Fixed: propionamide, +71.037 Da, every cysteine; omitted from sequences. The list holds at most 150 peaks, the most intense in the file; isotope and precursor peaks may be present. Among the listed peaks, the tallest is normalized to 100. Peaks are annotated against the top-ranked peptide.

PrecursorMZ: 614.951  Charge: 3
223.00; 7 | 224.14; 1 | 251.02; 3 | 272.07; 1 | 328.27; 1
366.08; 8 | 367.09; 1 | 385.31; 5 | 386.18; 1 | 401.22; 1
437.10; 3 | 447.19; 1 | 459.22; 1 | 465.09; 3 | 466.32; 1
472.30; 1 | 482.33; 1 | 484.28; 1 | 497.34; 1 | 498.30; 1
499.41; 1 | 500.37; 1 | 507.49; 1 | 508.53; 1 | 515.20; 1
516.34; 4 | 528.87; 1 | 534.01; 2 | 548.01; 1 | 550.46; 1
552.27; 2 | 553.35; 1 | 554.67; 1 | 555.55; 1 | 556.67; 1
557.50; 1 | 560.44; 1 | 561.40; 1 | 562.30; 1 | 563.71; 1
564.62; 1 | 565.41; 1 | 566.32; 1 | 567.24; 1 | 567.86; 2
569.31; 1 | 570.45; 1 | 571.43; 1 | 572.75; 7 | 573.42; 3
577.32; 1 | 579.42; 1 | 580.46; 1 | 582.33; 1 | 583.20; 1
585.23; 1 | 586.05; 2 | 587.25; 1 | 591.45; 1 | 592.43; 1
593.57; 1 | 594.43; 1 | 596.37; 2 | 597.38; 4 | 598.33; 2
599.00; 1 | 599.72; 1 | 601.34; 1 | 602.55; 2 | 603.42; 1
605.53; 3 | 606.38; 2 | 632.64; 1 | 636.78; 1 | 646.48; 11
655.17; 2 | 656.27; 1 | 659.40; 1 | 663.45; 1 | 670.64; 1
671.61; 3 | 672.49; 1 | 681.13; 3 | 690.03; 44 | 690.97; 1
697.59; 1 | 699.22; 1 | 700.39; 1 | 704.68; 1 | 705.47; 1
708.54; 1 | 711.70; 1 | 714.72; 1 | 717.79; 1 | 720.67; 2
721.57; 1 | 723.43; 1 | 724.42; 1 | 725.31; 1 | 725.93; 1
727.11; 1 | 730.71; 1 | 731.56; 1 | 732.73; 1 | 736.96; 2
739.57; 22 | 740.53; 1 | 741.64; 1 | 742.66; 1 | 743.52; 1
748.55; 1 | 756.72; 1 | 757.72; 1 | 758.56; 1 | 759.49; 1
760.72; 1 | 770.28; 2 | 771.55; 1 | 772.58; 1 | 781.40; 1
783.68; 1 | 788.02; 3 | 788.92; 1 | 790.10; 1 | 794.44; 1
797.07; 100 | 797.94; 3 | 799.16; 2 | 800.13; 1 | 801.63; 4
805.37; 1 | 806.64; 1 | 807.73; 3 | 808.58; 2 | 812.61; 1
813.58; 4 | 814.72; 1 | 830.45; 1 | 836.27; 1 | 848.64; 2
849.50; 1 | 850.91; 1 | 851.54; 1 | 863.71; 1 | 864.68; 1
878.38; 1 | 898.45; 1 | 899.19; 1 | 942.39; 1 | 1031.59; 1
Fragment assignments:
m/z 655.17: y6
m/z 516.34: y9(2+)
m/z 572.75: y10(2+)
m/z 646.48: y11(2+)
m/z 690.03: y12(2+)
m/z 739.57: y13(2+)
m/z 797.07: y14(2+)
m/z 251.02: b2
m/z 366.08: b3
m/z 465.09: b4
m/z 552.27: b5
m/z 788.02: y14-H2O(2+)
m/z 223.00: a2
m/z 437.10: a4
m/z 367.09: b3 isotope
m/z 656.27: y6 isotope
Best match: SYDVSFINFN[Deamidated]GTNAHR (fairly confident, 85%); SYDVSFIN[Deamidated]FNGTNAHR (doubtful, 10%)
Localization is not certain.
Modifications: deamidation on N10; Chemical formula: C81H115N23O27; Cleavages seen: 7 of 15; Neutral mass: 1841.831 Da; Order not shown by the fragments: S1-Y2, N8-N10, G11-R16

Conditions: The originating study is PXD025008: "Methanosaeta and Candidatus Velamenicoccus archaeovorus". Conditions of this sample: run type: fraction series; organism: Methanosaeta and Candidatus Velamenicoccus archaeovorus (enrichment culture); material: cells; medium: methanogenic medium with limonene as carbon source; extract: 10 000 S pellet (10kS cells); fraction: gel slice 10. The digesting enzyme was trypsin. Run on LTQ Orbitrap Velos, fragmented with CID. Fragment tolerance: 0.5 m/z.